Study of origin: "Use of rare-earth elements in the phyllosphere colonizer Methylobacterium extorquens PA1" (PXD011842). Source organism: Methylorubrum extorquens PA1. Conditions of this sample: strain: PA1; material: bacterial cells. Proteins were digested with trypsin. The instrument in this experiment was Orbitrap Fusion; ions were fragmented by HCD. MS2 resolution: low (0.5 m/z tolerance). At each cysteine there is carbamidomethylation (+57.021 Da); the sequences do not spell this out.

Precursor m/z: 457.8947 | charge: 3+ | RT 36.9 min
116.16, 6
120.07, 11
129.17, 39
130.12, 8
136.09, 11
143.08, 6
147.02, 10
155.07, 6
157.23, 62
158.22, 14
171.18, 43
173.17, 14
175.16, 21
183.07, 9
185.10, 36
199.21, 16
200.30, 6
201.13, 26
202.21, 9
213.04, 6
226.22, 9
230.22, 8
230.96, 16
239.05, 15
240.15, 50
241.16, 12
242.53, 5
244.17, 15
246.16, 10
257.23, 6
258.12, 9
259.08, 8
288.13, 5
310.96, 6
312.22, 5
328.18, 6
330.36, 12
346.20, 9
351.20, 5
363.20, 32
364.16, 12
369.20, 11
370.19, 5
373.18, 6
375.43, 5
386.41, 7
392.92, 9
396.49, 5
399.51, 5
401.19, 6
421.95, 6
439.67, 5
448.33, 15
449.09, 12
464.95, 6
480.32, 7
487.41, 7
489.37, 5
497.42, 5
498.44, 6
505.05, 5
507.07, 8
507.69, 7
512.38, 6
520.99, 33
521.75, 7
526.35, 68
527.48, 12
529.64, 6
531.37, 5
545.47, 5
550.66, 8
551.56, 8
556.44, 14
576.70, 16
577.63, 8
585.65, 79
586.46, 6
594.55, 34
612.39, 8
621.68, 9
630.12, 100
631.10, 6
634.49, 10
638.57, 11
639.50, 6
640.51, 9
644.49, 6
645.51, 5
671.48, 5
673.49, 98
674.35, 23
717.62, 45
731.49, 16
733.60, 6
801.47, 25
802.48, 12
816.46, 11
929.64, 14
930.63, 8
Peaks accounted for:
175.16: y1 +R
363.20: y3 +GM
526.35: y4 +Y
673.49: y5 +F
801.47: y6 +K
929.64: y7 +Q
594.55: y9²⁺ +EE
630.12: y10²⁺ +A
185.10: b2 +LA
346.20: y3-NH3
157.23: a2 or y1-H2O
120.07: immonium F
136.09: immonium Y
527.48: y4+i
674.35: y5+i
802.48: y6+i
930.63: y7+i
Best candidate: LAEEQKFYGMR
Posterior probability: 0.99
Modified residues: none
Monoisotopic mass: 1370.6653 Da
Explained intensity: 38%
Bond coverage: 8 of 10
Protein match: UTP--glucose-1-phosphate uridylyltransferase (Mchl_3598, B7KVL0)
Residues: 240-250
Taxon: Methylorubrum extorquens
Stretches of unproven order: G9-M10